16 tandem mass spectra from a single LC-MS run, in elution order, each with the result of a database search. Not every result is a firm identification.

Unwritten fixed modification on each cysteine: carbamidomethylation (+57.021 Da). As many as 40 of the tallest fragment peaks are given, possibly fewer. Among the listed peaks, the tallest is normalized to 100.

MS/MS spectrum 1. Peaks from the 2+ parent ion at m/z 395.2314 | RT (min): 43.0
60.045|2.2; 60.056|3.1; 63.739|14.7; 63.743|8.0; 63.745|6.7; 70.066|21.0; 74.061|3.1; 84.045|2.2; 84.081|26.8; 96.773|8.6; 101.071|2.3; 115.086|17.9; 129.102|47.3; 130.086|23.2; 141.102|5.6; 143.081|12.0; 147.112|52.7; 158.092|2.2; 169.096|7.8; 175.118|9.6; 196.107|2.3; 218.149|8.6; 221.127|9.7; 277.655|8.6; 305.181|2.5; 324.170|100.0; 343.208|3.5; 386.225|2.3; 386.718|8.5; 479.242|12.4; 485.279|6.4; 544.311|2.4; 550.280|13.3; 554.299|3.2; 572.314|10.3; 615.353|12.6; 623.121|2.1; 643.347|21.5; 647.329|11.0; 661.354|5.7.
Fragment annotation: {"60.045": "Imm-S", "84.045": "Imm-Q-NH3", "84.081": "Imm-K-NH3", "101.071": "Imm-Q", "129.102": "y1-H2O", "130.086": "y1-NH3", "147.112": "y1", "218.149": "y2", "277.655": "b5-H2O 2+", "305.181": "y3", "386.225": "precursor-H2O 2+", "386.718": "precursor-NH3 2+", "485.279": "b4", "554.299": "b5-H2O", "572.314": "b5", "615.353": "a6", "643.347": "b6"}
Peptide: RLSQSAK, about even
Neutral mass: 788.448 Da

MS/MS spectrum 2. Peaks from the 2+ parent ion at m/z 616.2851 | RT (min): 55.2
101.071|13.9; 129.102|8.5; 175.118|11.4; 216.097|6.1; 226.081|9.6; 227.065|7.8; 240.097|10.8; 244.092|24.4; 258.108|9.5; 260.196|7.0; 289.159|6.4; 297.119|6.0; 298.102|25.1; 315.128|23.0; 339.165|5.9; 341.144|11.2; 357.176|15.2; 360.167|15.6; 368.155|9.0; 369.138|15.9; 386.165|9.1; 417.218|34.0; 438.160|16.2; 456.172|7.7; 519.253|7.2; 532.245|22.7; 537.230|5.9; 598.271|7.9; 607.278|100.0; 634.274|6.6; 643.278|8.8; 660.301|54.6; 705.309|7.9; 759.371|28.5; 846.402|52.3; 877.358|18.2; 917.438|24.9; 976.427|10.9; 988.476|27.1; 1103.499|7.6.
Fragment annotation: nothing assigned
Peptide: no reliable match
Neutral mass: 1230.556 Da

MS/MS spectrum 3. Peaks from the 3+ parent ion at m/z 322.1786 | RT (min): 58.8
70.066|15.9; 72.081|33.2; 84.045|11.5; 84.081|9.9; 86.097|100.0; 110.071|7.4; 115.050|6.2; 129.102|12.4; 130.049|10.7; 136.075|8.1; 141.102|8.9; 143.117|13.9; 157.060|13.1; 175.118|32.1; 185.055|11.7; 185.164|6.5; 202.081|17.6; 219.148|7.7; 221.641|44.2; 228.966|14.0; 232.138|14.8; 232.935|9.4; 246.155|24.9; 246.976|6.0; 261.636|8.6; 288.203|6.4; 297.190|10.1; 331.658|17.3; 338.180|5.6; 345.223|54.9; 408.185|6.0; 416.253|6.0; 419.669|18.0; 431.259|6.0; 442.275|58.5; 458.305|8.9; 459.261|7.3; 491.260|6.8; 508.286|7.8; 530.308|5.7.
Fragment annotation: {"84.081": "Imm-K-NH3", "86.097": "Imm-L/I", "136.075": "Imm-Y", "175.118": "y1", "232.138": "y2", "491.260": "y4-NH3", "508.286": "y4"}
Peptide: KGDRLYGR, less likely
Neutral mass: 963.514 Da

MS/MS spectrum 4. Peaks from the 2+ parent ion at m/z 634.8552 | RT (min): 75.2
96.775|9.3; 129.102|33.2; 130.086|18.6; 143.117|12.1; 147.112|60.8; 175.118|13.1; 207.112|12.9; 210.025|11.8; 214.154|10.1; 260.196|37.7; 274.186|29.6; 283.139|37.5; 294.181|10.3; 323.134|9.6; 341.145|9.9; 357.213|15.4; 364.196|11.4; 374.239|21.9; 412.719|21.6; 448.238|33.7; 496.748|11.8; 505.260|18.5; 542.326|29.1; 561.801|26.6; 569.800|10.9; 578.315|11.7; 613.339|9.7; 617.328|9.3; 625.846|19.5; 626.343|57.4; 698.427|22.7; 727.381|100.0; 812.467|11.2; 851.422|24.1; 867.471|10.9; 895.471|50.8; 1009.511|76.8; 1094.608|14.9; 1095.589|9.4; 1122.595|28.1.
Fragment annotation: nothing assigned
Peptide: unknown
Neutral mass: 1267.696 Da

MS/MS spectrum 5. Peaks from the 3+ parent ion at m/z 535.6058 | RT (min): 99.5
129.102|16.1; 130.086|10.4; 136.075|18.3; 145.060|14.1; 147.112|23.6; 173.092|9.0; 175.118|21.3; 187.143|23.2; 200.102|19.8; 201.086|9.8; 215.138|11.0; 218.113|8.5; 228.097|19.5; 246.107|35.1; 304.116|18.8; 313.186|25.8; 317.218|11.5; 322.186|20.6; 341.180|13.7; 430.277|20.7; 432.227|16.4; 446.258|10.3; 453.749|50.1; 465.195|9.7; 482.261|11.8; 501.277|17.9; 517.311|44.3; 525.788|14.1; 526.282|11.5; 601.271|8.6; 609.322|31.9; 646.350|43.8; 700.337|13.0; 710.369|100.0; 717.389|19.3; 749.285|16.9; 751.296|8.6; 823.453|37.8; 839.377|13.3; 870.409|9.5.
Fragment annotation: {"175.118": "y1", "430.277": "y4", "517.311": "y5", "601.271": "b6", "646.350": "y6", "700.337": "b7", "717.389": "y7", "870.409": "b9-H2O"}
Peptide: TFHTGGVSTAESGVVR, highly likely
Mods: none
Mass error: +0.1 ppm
Neutral mass: 1603.796 Da
Order not fixed by the main ion series: T1-G6, S8-T9, G13-V15

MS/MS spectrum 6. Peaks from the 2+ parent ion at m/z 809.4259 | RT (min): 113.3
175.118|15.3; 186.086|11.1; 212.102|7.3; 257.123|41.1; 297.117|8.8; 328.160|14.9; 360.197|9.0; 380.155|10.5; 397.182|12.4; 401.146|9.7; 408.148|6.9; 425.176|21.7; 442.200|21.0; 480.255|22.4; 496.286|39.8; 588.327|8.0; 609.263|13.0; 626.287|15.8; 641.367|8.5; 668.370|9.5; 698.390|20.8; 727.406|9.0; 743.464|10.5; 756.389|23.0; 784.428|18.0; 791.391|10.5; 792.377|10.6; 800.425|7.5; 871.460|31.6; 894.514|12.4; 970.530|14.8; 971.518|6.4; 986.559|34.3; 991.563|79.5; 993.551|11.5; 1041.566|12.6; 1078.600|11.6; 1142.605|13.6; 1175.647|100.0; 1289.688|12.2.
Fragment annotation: nothing assigned
Peptide: none found
Neutral mass: 1616.837 Da

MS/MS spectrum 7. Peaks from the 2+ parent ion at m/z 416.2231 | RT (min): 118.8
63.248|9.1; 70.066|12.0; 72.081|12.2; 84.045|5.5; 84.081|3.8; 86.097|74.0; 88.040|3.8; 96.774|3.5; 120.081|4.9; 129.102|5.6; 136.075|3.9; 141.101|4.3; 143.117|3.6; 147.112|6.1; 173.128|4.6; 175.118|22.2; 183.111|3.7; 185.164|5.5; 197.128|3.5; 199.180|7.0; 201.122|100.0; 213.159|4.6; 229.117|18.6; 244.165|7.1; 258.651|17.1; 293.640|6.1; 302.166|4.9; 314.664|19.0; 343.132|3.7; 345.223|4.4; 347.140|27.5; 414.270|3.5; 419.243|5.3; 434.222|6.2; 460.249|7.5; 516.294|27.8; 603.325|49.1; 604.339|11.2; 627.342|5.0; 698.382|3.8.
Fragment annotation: {"70.066": "Imm-P", "86.097": "Imm-L/I", "88.040": "a1", "175.118": "y1", "201.122": "a2", "229.117": "b2", "258.651": "y4 2+", "302.166": "y5 2+", "419.243": "y3", "516.294": "y4", "603.325": "y5"}
Peptide: DISPMLR, about even
Neutral mass: 830.432 Da

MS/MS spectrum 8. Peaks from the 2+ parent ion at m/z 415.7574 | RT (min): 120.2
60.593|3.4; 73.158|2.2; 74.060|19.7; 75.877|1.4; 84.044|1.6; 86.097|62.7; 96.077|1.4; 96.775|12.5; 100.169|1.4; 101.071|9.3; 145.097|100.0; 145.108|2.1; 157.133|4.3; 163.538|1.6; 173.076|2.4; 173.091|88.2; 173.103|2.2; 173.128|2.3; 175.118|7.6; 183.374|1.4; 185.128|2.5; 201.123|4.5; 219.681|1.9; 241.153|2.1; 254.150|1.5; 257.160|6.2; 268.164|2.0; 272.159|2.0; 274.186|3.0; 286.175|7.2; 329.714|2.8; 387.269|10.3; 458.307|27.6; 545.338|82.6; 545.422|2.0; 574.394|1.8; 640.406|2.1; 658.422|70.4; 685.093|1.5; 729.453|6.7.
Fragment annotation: {"74.060": "a1", "86.097": "Imm-L/I", "145.097": "a2", "157.133": "AL-CO internal", "173.091": "b2", "173.128": "LS-CO internal", "175.118": "y1", "185.128": "AL internal", "201.123": "LS internal", "254.150": "ALS-H2O internal", "268.164": "b3-H2O", "272.159": "ALS internal", "286.175": "b3", "329.714": "y6 2+", "458.307": "y4", "545.338": "y5", "640.406": "y6-H2O", "658.422": "y6", "729.453": "y7"}
Peptide: TALSGLIR, more likely than not
Neutral mass: 829.500 Da

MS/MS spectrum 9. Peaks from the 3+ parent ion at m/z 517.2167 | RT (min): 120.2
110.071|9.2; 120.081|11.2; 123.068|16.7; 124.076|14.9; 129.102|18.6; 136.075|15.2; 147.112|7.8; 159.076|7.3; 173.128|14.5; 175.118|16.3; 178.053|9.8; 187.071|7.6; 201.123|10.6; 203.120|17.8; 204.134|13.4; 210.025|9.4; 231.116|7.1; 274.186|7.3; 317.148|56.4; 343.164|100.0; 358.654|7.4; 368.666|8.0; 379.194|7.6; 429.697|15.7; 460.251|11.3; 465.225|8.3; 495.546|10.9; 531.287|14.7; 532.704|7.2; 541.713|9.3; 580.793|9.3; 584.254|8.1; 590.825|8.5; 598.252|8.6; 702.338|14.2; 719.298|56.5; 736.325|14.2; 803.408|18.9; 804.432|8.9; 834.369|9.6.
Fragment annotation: nothing assigned
Peptide: no peptide assigned
Neutral mass: 1548.628 Da

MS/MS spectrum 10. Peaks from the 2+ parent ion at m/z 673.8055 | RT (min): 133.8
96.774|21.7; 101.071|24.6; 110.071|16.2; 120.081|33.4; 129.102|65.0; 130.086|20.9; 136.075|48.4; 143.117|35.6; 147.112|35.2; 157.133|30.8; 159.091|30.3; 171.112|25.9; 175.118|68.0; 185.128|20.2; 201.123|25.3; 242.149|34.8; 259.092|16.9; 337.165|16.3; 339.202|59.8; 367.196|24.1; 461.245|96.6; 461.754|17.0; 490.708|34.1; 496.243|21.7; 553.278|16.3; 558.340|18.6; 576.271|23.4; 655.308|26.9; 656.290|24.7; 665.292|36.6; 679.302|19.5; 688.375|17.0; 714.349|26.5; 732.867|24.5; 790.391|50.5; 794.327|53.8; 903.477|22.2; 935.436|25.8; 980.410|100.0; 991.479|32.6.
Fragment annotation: {"101.071": "Imm-Q", "129.102": "y1-H2O", "130.086": "y1-NH3", "147.112": "y1", "159.091": "Imm-W", "339.202": "a4", "367.196": "b4", "490.708": "y7 2+", "553.278": "b5", "665.292": "precursor-NH3 2+", "679.302": "y5", "794.327": "y6", "980.410": "y7"}
Peptide: [Gln->pyro-Glu]-QAAIWDECKDK, about even
Neutral mass: 1345.596 Da

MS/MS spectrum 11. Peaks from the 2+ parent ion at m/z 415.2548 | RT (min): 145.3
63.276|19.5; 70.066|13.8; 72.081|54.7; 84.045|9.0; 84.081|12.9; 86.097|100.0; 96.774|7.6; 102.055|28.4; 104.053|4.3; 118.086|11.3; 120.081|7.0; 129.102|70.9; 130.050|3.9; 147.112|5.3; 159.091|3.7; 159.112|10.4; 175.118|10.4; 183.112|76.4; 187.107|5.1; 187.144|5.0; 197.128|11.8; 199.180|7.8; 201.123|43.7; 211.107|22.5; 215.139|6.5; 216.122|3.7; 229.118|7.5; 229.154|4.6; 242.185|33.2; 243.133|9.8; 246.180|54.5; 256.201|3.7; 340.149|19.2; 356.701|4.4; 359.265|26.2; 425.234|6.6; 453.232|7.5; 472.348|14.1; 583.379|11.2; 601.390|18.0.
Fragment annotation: {"72.081": "Imm-V", "84.045": "Imm-E-H2O", "84.081": "Imm-K-NH3", "86.097": "Imm-L/I", "102.055": "a1", "118.086": "y1", "201.123": "a2", "211.107": "b2-H2O", "215.139": "EI-CO internal", "229.118": "b2", "229.154": "y2-NH3", "242.185": "LK internal", "243.133": "EI internal", "246.180": "y2", "340.149": "b3-H2O", "359.265": "y3", "453.232": "b4-H2O", "472.348": "y4", "583.379": "y5-H2O", "601.390": "y5"}
Peptide: EVEILKV, highly likely
Mods: none
Mass error: -0.7 ppm
Neutral mass: 828.495 Da
Order not fixed by the main ion series: E1-V2

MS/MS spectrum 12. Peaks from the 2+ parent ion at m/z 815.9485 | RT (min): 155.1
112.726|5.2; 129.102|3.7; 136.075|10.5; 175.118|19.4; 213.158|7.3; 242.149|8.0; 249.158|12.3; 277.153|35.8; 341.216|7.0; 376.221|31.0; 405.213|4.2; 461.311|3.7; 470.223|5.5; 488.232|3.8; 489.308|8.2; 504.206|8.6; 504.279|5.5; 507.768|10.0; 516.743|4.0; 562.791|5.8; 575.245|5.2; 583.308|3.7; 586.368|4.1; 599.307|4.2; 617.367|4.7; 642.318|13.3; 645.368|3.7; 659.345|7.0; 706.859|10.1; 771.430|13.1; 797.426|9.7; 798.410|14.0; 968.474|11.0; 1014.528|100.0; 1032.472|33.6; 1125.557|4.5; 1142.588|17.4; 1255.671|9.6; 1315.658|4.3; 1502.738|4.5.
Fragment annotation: {"136.075": "Imm-Y", "175.118": "y1", "213.158": "LV internal", "242.149": "LQ internal", "249.158": "a2", "277.153": "b2", "341.216": "VLQ internal", "376.221": "b3", "461.311": "a4", "489.308": "b4", "507.768": "y10 2+", "562.791": "y11-H2O 2+", "617.367": "b5", "1014.528": "y10", "1125.557": "y11-NH3", "1142.588": "y11", "1255.671": "y12"}
Peptide: YLVLQPTGQGVNVSR, highly likely
Mods: none
Mass error: -0.9 ppm
Neutral mass: 1629.882 Da
Order not fixed by the main ion series: Y1-L2, P6-S14

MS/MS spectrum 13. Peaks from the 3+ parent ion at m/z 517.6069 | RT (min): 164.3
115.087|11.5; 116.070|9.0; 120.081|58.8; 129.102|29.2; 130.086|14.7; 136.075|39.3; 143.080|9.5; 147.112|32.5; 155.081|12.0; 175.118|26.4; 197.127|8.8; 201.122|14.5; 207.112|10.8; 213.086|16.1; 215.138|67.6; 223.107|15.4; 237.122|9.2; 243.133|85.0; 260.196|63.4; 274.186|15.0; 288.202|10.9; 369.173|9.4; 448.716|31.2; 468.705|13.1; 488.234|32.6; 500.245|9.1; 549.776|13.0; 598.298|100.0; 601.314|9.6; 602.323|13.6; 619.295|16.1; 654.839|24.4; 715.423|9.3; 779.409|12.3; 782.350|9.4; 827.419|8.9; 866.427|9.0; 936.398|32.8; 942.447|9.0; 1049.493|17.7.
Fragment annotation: nothing assigned
Peptide: unidentified
Neutral mass: 1549.799 Da

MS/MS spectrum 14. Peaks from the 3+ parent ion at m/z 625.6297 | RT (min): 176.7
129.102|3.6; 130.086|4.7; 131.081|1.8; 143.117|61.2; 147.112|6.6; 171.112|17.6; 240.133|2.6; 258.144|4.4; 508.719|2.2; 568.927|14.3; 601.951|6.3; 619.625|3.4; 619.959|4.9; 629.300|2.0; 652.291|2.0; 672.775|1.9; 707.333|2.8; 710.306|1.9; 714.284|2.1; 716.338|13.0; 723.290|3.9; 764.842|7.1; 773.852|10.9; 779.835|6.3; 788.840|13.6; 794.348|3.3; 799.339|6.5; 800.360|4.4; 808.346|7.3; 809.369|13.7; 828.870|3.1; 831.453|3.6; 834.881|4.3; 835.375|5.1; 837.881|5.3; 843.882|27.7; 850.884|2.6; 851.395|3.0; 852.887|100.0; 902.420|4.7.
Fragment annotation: nothing assigned
Peptide: unidentified
Neutral mass: 1873.867 Da

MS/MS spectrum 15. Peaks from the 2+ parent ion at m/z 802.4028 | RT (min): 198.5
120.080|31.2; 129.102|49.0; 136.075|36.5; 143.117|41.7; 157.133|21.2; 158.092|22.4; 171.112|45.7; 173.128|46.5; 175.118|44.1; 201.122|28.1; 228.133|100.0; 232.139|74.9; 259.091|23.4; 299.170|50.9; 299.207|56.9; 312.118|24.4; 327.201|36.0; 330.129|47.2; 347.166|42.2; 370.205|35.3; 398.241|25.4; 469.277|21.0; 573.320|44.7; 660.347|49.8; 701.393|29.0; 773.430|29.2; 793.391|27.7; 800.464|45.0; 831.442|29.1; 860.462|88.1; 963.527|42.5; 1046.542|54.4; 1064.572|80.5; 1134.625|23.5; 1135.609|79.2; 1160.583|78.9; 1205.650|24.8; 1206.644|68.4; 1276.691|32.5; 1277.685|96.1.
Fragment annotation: nothing assigned
Peptide: not identified
Neutral mass: 1602.791 Da

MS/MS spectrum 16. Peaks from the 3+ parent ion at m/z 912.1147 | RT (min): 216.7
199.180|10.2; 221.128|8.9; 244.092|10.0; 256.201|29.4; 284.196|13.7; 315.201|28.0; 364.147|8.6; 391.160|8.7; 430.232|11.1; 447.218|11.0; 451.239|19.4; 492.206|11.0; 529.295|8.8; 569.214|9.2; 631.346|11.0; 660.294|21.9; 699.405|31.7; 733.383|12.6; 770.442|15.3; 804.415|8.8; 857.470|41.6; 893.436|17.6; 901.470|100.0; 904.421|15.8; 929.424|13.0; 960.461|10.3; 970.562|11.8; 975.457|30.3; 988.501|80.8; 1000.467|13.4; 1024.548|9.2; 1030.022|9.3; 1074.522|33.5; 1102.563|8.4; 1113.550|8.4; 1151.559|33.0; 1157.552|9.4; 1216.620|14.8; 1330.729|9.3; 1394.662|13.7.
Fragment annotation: nothing assigned
Peptide: unidentified
Neutral mass: 2733.322 Da

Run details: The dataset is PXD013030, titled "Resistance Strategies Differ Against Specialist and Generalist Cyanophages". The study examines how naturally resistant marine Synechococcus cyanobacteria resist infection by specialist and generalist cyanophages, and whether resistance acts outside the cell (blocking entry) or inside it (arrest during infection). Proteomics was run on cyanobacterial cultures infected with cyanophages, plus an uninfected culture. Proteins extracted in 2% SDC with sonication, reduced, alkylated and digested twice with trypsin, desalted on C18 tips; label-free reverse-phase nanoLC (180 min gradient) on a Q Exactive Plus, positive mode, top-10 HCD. The sample: organism: Synechococcus; treatment: cyanophage infection. enzyme=trypsin. The peptide ions were fragmented by HCD.